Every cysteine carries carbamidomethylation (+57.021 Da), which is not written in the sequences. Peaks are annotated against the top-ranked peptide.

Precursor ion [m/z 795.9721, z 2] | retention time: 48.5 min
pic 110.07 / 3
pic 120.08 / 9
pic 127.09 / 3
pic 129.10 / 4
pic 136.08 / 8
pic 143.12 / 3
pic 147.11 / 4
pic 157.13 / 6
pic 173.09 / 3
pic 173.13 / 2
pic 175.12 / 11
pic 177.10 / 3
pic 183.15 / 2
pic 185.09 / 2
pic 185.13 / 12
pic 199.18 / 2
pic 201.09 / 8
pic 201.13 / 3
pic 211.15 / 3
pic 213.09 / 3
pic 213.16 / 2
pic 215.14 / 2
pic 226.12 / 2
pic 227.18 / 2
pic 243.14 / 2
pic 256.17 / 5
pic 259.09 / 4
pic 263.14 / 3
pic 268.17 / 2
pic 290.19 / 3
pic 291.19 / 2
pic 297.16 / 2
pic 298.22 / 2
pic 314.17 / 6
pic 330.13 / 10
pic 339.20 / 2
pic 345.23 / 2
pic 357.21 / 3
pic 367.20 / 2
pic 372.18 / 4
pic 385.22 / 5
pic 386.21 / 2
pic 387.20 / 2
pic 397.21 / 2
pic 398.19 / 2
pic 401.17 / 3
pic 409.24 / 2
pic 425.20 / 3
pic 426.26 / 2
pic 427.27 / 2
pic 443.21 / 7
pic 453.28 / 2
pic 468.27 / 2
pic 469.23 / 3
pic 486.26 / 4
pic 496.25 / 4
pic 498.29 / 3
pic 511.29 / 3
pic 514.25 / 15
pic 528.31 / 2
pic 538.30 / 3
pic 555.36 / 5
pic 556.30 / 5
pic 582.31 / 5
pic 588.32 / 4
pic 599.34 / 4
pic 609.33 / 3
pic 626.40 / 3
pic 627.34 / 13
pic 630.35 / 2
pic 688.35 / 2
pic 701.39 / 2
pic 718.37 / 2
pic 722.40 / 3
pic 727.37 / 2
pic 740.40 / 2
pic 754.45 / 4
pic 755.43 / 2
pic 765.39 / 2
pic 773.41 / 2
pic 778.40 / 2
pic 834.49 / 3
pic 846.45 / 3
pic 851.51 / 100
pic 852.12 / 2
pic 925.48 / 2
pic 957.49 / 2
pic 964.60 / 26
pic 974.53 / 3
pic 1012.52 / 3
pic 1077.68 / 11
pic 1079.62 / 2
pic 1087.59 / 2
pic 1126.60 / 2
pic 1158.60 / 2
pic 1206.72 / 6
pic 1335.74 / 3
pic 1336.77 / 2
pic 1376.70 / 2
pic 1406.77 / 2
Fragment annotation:
- y1, 175.12
- y3, 345.23
- y5, 555.36
- y6, 626.40
- y7, 754.45
- y8, 851.51
- y8^2, 426.26
- y9, 964.60
- y10, 1077.68
- y11, 1206.72
- b2, 185.13
- b3, 256.17
- b5, 514.25
- b6, 627.34
- y8-17, 834.49
- b4-18, 367.20
- b5-18, 496.25
- b6-18, 609.33
- b7-18, 722.40
- a2, 157.13
- a6, 599.34
- AQ[+0.9840]-28 internal, 173.09
- LP-28 internal, 183.15
- IL-28 internal, 199.18
- AQ[+0.9840] internal, 201.09
- LP internal, 211.15
- PQ internal, 226.12
- IL internal, 227.18
- Q[+0.9840]E internal, 259.09
- PQA internal, 297.16
- LAQ[+0.9840] internal, 314.17
- AQ[+0.9840]E internal, 330.13
- LPQ internal, 339.20
- Q[+0.9840]EI internal, 372.18
- LAQ[+0.9840]E internal, 443.21
Peptide call: ALAQ[+0.9840]EILPQAPIAVR [99%]
PTMs: deamidation on Q4
Formula: C72H123N19O21
Calculated monoisotopic mass: 1589.9141 Da
Explained intensity: 63%
Protein's organism: Homo sapiens
Precursor neutral mass: 1589.930 Da
Residues the ladder does not order: A1-L2, P11-I12, A13-V14

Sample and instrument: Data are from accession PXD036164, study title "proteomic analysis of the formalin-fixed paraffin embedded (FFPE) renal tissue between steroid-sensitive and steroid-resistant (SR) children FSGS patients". Sample origin: Homo sapiens. Conditions of this sample: material: kidney biopsy, formalin-fixed paraffin-embedded; clinical group: focal segmental glomerulosclerosis (children). For digestion, trypsin was used. For these measurements the instrument was Q Exactive HF and fragmentation was done by HCD.